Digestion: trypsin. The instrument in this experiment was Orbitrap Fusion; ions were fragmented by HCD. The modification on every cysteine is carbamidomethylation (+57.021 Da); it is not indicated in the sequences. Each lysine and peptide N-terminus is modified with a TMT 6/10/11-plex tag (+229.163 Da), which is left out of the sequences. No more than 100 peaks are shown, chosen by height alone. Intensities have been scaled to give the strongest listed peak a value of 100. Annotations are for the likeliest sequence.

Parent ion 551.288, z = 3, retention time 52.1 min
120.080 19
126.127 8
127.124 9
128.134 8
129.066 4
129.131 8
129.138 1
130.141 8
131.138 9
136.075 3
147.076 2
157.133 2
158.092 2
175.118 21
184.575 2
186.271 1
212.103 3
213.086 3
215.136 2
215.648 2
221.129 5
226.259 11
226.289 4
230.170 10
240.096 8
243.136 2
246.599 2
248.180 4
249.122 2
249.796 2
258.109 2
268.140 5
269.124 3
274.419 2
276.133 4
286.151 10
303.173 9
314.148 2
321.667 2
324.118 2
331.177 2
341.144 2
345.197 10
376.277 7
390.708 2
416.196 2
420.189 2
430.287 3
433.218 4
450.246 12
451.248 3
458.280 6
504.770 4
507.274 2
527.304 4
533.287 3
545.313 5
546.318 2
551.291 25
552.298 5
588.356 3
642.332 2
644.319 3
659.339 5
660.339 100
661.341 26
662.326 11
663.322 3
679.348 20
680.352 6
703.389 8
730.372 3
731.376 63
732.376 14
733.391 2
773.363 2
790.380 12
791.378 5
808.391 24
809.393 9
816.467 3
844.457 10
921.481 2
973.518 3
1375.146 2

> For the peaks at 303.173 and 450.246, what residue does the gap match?
For a gap of 147.073, the match is phenylalanine (F), with residue mass 147.068.

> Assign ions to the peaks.
175.118 y1 | 303.173 y2 | 450.246 y3 | 679.348 y5 | 808.391 y6 | 921.481 y7 | 345.197 b1 | 458.280 b2 | 545.313 b3 | 660.339 b4 | 731.376 b5 | 844.457 b6 | 158.092 y1-NH3 | 286.151 y2-NH3 | 433.218 y3-NH3 | 533.287 y4-H2O | 662.326 y5-NH3 | 331.177 y5-H2O^2+ | 790.380 y6-H2O | 527.304 b3-H2O | 642.332 b4-H2O | 430.287 a2 | 816.467 a6 | 551.291 parent^3+ | 221.129 internal-TF-CO | 240.096 internal-EQ-H2O | 249.122 internal-TF | 258.109 internal-EQ | 276.133 internal-FQ | 120.080 imm F | 230.170 intact tag | 126.127 tag reporter | 127.124 tag reporter | 128.134 tag reporter | 129.131 tag reporter | 129.138 tag reporter | 130.141 tag reporter | 131.138 tag reporter | 451.248 y3 iso1 | 546.318 b3 iso1 | 661.341 b4 iso1 | 680.352 y5 iso1 | 732.376 b5 iso1 | 791.378 y6-H2O iso1 | 809.393 y6 iso1

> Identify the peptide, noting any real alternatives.
DLSDAIEQTFQR
ID confidence: 99%
Lower-ranked matches: -

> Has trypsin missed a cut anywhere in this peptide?
No, none.

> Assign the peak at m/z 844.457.
m/z 844.457 is identified as b6, representing the first 6 residues (DLSDAI), charge 1+.

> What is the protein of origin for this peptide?
Cell division cycle-associated protein 2 (CDCA2, Q69YH5), residues 872 to 883.

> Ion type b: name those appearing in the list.
b1, b2, b3, b4, b5 and b6.